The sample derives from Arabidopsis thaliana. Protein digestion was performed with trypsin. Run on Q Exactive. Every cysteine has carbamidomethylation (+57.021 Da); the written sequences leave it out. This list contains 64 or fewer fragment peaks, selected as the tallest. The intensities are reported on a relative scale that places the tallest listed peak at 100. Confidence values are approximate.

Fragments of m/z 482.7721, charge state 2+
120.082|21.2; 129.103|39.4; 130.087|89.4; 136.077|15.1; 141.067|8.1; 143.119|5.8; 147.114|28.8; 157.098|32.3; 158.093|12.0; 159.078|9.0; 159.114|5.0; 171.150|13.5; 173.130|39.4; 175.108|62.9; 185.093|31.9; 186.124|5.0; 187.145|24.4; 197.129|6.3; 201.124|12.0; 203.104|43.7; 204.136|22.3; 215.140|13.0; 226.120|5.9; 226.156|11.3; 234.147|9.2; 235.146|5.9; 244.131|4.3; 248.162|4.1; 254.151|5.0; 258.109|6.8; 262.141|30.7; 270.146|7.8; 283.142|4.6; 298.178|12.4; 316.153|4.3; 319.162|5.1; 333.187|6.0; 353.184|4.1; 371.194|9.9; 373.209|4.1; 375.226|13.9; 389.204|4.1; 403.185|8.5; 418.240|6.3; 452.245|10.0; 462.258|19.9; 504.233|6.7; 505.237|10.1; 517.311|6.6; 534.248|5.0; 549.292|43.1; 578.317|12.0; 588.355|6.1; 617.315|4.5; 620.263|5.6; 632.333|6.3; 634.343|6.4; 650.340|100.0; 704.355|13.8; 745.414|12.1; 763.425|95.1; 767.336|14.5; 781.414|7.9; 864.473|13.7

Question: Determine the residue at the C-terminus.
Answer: That is lysine (K).

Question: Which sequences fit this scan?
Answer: TVSKSSLDK
Match confidence: confident
Alternative assignments: n/a

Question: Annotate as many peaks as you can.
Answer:
y1-NH3+ 130.09
y5+ 549.29
y1-H2O+ 129.10
a2+ 173.13
y2+ 262.14
y1+ 147.11
y4+ 462.26
y3+ 375.23
b2+ 201.12
int SSLD 403.19
b3-H2O+ 270.15
int SLD 316.15
y2-H2O+ 244.13

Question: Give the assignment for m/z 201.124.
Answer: The signal at m/z 201.124 corresponds to b2+, namely the first 2 residues (TV), charge 1+.

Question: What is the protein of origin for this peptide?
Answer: Uncharacterized protein (At1g24160, A0A654EEG3), residues 530 to 538; the same sequence is also encoded elsewhere (other genes: 3).

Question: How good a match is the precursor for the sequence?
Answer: Using the theoretical m/z of 482.7691, one obtains an error of +6.2 ppm.